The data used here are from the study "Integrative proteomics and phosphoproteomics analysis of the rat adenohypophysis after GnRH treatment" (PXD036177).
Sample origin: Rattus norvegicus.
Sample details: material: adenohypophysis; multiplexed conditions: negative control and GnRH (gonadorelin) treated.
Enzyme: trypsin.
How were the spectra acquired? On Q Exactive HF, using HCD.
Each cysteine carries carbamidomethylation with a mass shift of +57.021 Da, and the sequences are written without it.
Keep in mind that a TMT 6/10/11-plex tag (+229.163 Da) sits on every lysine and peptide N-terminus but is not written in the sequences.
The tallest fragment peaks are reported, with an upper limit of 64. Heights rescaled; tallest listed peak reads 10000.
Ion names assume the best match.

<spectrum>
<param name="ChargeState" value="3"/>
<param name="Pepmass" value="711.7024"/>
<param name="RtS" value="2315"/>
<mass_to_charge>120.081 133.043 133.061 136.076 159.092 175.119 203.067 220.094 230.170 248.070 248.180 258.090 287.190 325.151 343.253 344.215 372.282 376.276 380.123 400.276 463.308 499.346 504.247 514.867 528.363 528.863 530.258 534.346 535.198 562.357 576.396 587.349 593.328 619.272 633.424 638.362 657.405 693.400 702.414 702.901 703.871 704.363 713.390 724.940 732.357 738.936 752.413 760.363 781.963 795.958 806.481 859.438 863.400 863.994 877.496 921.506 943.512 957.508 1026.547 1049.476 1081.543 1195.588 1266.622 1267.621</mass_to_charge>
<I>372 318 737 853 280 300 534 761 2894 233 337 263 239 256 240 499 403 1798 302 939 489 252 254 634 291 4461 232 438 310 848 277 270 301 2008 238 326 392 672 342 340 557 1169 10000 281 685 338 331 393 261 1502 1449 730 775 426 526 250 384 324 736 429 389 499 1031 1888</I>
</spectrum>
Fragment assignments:
133.061 → y1 +N
220.094 → y2 +S
380.123 → y3 +C
287.190 → b1 +G
400.276 → b2 +L
499.346 → b3 +V
528.863 → b6(2+) +TVK
657.405 → b8(2+) +PC
738.936 → b9(2+) +Y
795.958 → b10(2+) +N
877.496 → b11(2+) +Y
957.508 → b12(2+) +C
203.067 → y2-NH3
372.282 → a2
535.198 → int(PCYN)
133.043 → imm C(cam)
136.076 → imm Y
230.170 → whole tag
Putative IDs: {"GLVTVKPCYNYCSN": 0.99}
Molecular formula: C88[13C]8H151N21[15N]2O27S2
Precursor error: +2.5 ppm
Bond coverage: 10 of 13
Species: Rattus norvegicus
Measured neutral mass: 2132.085 Da
Peptide ends: one end was not made by the enzyme
Stretches of unproven order: T4-K6, P7-C8